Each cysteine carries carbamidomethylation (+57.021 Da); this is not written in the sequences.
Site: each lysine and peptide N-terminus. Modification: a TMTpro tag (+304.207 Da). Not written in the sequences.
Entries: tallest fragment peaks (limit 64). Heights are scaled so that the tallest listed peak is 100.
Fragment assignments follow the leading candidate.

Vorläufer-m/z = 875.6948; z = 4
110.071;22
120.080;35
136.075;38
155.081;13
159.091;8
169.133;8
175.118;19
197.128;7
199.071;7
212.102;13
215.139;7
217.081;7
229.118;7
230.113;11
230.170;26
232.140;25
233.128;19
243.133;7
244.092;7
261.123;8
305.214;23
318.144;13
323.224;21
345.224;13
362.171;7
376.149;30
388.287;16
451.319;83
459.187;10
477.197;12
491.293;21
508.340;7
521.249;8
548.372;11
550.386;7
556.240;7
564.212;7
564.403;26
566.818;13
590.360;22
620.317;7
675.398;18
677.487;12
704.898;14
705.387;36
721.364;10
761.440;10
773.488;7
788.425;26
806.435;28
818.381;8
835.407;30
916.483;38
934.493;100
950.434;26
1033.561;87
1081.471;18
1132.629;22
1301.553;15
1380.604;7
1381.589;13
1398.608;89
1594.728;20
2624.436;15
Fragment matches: 175.118 = y1 +R | 521.249 = y4 +NTM | 620.317 = y5 +V | 721.364 = y6 +T | 835.407 = y7 +N | 950.434 = y8 +N[+0.9840] | 1081.471 = y9 +M | 1301.553 = y11 +GY | 1398.608 = y12 +P | 1594.728 = y14 +PV | 491.293 = b1 +W | 590.360 = b2 +V | 705.387 = b3 +D | 806.435 = b4 +T | 934.493 = b5 +Q | 1033.561 = b6 +V | 1132.629 = b7 +V | 818.381 = y7-NH3 | 1380.604 = y12-H2O | 1381.589 = y12-NH3 | 788.425 = b4-H2O | 916.483 = b5-H2O | 155.081 = int PG | 169.133 = int PV-CO | 197.128 = int PV | 199.071 = int DT-H2O | 212.102 = int TQ-H2O | 217.081 = int DT | 230.113 = int TQ | 233.128 = int PY-CO | 261.123 = int PY | 318.144 = int PGY | 376.149 = int PYD | 477.197 = int PYDT | 564.212 = int PGYMN[+0.9840] | 136.075 = Y immonium | 159.091 = W immonium | 305.214 = whole tag
First choice: WVDTQVVLALPYDTPVPGYMN[+0.9840]NTVNTMR, near certain
Mods: deamidation on N21; Molecular formula: C151[13C]7H244N36[15N]2O47S2; Precursor error: +0.4 ppm; Matched intensity: 67%; Precursor neutral mass: 3498.750 Da; Order taken from the database: L8-T14, P15-V16, G18-Y19, N25-M27

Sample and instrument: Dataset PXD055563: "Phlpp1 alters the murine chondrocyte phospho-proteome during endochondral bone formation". Sample species: Mus musculus. Recorded for this sample: material: chondrocytes; extract: total protein (unenriched); fraction: 10. The enzyme used for digestion was trypsin. Spectrometer: Orbitrap Fusion Lumos.